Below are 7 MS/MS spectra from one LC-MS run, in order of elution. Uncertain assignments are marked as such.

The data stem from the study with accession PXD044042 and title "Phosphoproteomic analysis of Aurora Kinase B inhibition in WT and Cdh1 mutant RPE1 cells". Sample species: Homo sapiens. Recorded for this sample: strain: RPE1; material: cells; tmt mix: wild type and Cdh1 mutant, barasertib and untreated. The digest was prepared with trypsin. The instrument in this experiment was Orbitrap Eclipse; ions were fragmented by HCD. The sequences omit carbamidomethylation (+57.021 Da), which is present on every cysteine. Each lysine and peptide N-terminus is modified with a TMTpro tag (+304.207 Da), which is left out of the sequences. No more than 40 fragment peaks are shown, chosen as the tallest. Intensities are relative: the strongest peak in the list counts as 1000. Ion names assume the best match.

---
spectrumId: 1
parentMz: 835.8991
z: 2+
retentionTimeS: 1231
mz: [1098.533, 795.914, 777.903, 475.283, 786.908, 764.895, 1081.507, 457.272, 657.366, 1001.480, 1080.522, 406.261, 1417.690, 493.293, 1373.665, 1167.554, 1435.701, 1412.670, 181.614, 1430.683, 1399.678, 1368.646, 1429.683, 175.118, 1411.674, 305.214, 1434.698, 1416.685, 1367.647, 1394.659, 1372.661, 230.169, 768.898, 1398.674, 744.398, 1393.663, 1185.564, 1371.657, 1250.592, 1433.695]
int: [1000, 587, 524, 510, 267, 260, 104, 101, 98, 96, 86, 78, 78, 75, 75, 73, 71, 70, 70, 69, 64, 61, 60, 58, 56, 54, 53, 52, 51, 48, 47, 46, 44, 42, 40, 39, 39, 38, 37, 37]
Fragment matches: y1 175.118, y6 657.366, y7 744.398, y9 1001.480, y10 1098.533, b1 406.261, y10-H2O 1080.522, y10-NH3 1081.507, y11-H3PO4 1167.554, b2-H3PO4 475.283, prec-H3PO4^2 786.908, intact tag 305.214
Matches:
- TS[+79.9663]PPCSPANLSR	almost certain
Calculated mass: 1669.7820 Da

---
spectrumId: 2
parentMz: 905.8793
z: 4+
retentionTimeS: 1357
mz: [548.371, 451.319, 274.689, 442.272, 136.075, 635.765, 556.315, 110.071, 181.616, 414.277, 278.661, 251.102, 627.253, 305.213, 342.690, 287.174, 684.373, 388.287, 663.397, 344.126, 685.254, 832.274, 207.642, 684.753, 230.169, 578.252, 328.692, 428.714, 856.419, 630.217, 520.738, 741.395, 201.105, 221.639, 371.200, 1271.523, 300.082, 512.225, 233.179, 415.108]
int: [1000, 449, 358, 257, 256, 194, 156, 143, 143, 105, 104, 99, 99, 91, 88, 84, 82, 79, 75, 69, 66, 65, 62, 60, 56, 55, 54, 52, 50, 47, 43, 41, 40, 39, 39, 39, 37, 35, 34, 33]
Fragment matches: y1 451.319, y2 548.371, y2^2 274.689, y3 663.397, b1 442.272, b1^2 221.639, b2 556.315, b2^2 278.661, b3 684.373, b3^2 342.690, b4 741.395, b4^2 371.200, b5 856.419, b5^2 428.714, b9^2 684.753, b7-H3PO4^2 520.738, b8-H3PO4^2 578.252, b9-H3PO4^2 635.765, a1 414.277, internal-PMD 344.126, internal-PMDGND 630.217, immonium H 110.071, immonium Y 136.075, intact tag 305.213, b9^2 isotope 685.254
Matches:
- HNQGDS[+79.9663]DDDVEETHPMDGNDSDYDPK	highly likely
Calculated mass: 3619.4816 Da

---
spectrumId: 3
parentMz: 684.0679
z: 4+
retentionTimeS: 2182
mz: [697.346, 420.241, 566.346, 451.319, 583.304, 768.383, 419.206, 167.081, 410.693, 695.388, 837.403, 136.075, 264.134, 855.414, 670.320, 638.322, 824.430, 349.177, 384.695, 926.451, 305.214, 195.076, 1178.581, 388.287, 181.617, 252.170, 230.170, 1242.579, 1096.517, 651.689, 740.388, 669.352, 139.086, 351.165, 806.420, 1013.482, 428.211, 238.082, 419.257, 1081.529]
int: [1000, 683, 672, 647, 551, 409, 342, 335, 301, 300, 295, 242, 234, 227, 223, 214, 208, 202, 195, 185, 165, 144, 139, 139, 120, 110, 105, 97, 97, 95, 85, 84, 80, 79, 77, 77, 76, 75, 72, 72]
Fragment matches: y1 451.319, y2 566.346, y3 695.388, y4 824.430, y8 1242.579, y9^2 670.320, b1 420.241, b2 583.304, b3 697.346, b4 768.383, b5 855.414, b6 926.451, b7 1013.482, y4-H2O 806.420, y7-CH4SO 1081.529, y8-CH4SO 1178.581, y9-CH4SO^2 638.322, b5-H2O 837.403, b8-H2O 1096.517, a3 669.352, a4 740.388, immonium Y 136.075, intact tag 305.214
Matches:
- DYNASASTIS[+79.9663]PPSSM[+15.9949]EEDK	more likely than not
- DYNASAST[+79.9663]ISPPSSM[+15.9949]EEDK	less likely
The fragments leave the site open.

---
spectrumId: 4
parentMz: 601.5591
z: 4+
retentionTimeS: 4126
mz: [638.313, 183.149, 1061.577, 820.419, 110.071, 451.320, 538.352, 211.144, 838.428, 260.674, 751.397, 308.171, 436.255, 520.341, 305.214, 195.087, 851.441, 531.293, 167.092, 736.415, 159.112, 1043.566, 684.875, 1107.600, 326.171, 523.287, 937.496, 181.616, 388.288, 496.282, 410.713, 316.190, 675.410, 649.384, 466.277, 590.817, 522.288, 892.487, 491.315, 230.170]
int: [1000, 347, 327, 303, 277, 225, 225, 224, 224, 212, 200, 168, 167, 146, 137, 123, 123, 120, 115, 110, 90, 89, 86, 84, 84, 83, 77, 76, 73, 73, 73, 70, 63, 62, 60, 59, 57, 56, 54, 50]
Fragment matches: y1 451.320, b1 436.255, b2 523.287, b3 638.313, b4 751.397, b5 838.428, b6 937.496, b8 1107.600, y2-H3PO4 520.341, y2-H3PO4^2 260.674, y3-H3PO4 649.384, y4-H3PO4 736.415, y5-H3PO4 851.441, y7-H3PO4 1061.577, y7-H3PO4^2 531.293, y10-H3PO4^2 684.875, b5-H2O 820.419, internal-GH-CO 167.092, internal-PI-CO 183.149, internal-GH 195.087, internal-PI 211.144, internal-IGH 308.171, internal-PID 326.171, immonium H 110.071, intact tag 305.214
Matches:
- MSDLSVIGHPIDSES[+79.9663]K	about even
- MSDLSVIGHPIDS[+79.9663]ESK	about even
The fragments leave the site open.

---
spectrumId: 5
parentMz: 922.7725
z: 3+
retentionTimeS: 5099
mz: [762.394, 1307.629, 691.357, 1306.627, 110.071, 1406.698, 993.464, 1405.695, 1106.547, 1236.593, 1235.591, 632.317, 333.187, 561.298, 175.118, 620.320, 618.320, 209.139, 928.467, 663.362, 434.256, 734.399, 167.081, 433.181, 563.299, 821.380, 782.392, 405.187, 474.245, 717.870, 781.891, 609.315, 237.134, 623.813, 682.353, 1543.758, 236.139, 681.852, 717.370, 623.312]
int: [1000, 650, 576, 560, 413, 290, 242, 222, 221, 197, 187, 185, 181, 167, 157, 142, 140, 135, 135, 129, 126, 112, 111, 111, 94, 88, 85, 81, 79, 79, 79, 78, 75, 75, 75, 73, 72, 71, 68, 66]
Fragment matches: y1 175.118, y3 333.187, y5 561.298, y7 821.380, y9 993.464, y10 1106.547, y11 1235.591, y12 1306.627, y13 1405.695, b1 434.256, b2 563.299, b3 620.320, b4 691.357, b5 762.394, b7-H3PO4 928.467, b10-H3PO4^2 632.317, b11-H3PO4^2 681.852, b12-H3PO4^2 717.370, b13-H3PO4^2 781.891, a4 663.362, a5 734.399, internal-HV-CO 209.139, internal-HV 237.134, immonium H 110.071, b11-H3PO4^2 isotope 682.353, b12-H3PO4^2 isotope 717.870, b13-H3PO4^2 isotope 782.392, y11 isotope 1236.593, y12 isotope 1307.629, y13 isotope 1406.698
Matches:
- EEGAAPS[+79.9663]PTHVAELATMEVESAR	highly likely
- EEGAAPSPT[+79.9663]HVAELATMEVESAR	less likely
The fragments leave the site open.
Calculated mass: 2765.2904 Da

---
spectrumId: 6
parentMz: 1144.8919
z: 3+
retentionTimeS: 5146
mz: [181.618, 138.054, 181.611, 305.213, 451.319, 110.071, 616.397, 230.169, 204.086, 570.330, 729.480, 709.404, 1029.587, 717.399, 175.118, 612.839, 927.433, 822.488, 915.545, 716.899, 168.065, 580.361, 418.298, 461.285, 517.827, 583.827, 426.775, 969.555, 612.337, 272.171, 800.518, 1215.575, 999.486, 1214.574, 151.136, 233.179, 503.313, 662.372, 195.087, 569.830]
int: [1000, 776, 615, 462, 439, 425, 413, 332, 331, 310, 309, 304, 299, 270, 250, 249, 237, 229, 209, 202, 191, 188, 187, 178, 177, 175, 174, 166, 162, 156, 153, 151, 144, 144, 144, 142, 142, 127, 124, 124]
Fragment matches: y1 175.118, y2 272.171, y9 999.486, y11 1214.574, b2^2 426.775, b3-H3PO4^2 461.285, b4-H3PO4^2 517.827, b8-H3PO4^2 716.899, intact tag 305.213, b8-H3PO4^2 isotope 717.399, y11 isotope 1215.575
Matches:
- KDS[+79.9663]LPDADLASCGSLSQSSASFFTPR	highly likely
Calculated mass: 3431.6565 Da

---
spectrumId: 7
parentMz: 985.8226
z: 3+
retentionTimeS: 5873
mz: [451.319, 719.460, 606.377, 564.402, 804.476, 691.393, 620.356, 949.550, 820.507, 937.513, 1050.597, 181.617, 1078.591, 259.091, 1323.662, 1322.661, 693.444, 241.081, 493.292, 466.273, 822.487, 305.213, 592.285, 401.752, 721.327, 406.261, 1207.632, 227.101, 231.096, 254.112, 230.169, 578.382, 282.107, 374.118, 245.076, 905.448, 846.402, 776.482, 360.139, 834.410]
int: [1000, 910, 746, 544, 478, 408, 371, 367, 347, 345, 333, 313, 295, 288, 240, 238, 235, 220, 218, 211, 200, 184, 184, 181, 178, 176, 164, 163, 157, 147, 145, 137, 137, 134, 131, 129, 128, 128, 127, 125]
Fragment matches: y1 451.319, y2 564.402, y3 693.444, y4 822.487, y5 937.513, y6 1050.597, b1 406.261, b2 493.292, b3 606.377, b4 719.460, b5 820.507, b6 949.550, b7 1078.591, b8 1207.632, b9 1322.661, y4-H2O 804.476, a3 578.382, internal-TE 231.096, internal-EE-H2O 241.081, internal-ED 245.076, internal-EE 259.091, internal-TEE 360.139, internal-EED 374.118, intact tag 305.213, b9 isotope 1323.662
Matches:
- TSLITEEEDSTS[+79.9663]EVLDEELK	about even
- TSLITEEEDS[+79.9663]TSEVLDEELK	less likely
- TSLITEEEDST[+79.9663]SEVLDEELK	less likely
The fragments leave the site open.